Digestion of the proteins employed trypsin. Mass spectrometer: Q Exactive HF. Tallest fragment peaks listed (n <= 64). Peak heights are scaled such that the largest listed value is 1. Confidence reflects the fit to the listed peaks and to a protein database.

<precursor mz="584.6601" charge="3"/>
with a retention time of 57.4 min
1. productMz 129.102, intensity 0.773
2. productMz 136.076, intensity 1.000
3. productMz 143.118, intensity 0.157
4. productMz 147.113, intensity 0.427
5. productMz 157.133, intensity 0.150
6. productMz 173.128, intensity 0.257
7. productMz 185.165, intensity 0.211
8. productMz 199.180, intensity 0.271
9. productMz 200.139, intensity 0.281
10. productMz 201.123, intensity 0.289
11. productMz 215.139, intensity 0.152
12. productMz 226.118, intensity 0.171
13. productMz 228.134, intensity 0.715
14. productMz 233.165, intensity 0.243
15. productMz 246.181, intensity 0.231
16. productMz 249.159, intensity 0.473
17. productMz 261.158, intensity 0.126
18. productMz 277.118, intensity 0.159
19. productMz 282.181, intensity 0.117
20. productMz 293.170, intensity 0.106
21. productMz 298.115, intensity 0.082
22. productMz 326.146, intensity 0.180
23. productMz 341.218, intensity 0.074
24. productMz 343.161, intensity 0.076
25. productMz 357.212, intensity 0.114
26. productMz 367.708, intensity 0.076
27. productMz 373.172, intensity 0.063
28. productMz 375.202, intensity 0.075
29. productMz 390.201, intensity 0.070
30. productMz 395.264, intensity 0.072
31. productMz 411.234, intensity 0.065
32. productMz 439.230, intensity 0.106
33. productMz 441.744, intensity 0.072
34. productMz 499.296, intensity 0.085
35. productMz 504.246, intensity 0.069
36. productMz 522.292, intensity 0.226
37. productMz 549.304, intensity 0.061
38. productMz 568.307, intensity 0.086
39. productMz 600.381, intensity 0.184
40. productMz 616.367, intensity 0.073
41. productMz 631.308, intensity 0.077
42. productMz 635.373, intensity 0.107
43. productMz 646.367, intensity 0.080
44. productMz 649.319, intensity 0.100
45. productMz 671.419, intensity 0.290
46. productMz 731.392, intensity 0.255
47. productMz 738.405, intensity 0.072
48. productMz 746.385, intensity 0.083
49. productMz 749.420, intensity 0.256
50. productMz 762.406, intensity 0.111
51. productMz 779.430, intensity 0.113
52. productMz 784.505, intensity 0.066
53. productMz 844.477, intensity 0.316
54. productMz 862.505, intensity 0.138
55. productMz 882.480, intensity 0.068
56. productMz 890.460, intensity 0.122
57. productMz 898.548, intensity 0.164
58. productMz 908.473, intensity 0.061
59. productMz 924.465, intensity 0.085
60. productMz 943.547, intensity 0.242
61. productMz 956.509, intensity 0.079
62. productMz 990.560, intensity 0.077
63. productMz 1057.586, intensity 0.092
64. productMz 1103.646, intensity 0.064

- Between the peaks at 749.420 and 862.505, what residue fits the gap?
  The distance between the peaks is 113.085, which fits the residue mass of leucine or isoleucine (L/I), 113.084.

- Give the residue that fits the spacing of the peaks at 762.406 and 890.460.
  A gap of 128.054 fits glutamine (Q), residue mass 128.059.

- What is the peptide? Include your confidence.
  LYDKEIQINIFEVK
Estimated confidence: 0.99
Runners-up: n/a

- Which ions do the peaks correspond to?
  147.113 -> y1, 246.181 -> y2, 522.292 -> y4, 635.373 -> y5, 749.420 -> y6, 862.505 -> y7, 990.560 -> y8, 1103.646 -> y9, 738.405 -> y12++, 649.319 -> b5, 762.406 -> b6, 890.460 -> b7, 129.102 -> y1-H2O, 357.212 -> y3-H2O, 631.308 -> b5-H2O, 249.159 -> a2, 341.218 -> internal INI, 373.172 -> internal DKE, 375.202 -> internal NIF, 390.201 -> internal IFE, 504.246 -> internal NIFE, 136.076 -> Imm-Y

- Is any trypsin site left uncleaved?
  Cleavage was missed after K4, for a total of 1.

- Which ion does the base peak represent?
  The peak at m/z 136.076 is the ion Imm-Y, which here means the immonium ion of tyrosine.

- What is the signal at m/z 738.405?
  m/z: 738.405 | Ion: y12++ | Description: the last 12 residues (DKEIQINIFEVK), charge 2+

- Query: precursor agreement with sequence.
  The calculated m/z comes out at 584.6575, for an error of +4.5 ppm.